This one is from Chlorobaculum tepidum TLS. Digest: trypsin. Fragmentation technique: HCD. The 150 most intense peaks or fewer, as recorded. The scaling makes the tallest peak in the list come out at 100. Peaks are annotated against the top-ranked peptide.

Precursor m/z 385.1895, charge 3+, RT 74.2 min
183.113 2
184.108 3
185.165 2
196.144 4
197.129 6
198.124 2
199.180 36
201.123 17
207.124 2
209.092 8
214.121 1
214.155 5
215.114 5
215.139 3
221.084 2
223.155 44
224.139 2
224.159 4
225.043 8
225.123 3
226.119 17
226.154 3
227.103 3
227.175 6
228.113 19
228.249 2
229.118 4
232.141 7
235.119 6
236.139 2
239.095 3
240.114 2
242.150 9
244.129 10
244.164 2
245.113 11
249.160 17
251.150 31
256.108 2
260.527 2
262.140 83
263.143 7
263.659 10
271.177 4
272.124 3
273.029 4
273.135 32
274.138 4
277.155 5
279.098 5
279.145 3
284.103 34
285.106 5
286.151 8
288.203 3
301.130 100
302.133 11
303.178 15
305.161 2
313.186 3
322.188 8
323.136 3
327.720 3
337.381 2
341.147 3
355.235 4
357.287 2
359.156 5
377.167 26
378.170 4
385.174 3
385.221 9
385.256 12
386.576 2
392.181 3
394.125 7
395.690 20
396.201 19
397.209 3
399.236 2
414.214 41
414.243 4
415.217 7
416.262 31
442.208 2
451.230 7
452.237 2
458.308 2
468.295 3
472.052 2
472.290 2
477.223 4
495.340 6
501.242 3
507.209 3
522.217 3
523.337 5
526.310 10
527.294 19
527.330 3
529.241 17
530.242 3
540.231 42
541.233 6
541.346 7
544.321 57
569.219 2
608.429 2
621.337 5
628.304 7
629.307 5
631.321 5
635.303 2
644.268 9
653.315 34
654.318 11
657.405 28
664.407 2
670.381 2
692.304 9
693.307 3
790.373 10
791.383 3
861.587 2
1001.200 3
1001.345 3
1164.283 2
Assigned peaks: {"262.140": "y2", "377.167": "y3", "540.231": "y4", "653.315": "y5", "790.373": "y6", "395.690": "y6^2", "477.223": "y7^2", "201.123": "b2", "501.242": "b4", "244.129": "y2-H2O", "245.113": "y2-NH3", "359.156": "y3-H2O", "522.217": "y4-H2O", "635.303": "y5-H2O", "183.113": "b2-H2O", "392.181": "internal-IYD", "394.125": "internal-YDD", "414.214": "internal-LYH", "507.209": "internal-IYDD", "527.294": "internal-LYHI", "529.241": "internal-HIYD", "263.143": "y2 isotope", "378.170": "y3 isotope", "415.217": "internal-LYH isotope", "530.242": "internal-HIYD isotope", "541.233": "y4 isotope", "654.318": "y5 isotope", "791.383": "y6 isotope"}
Match: SLYHIYDDK (99%)
Modifications: none | Formula: C53H76N12O17 | Calculated monoisotopic mass: 1152.5451 Da | Precursor mass error: +1.3 ppm | Explained intensity: 33% | Organism: Chlorobaculum tepidum | Order not fixed by the main ion series: S1-L2, D8-K9
Probably co-isolated: ILQLAGR (2+, m/z 385.75): b2 227.175, y2 232.141, y3 303.178, b3 355.235, y4 416.262, y5 544.321, y6 657.405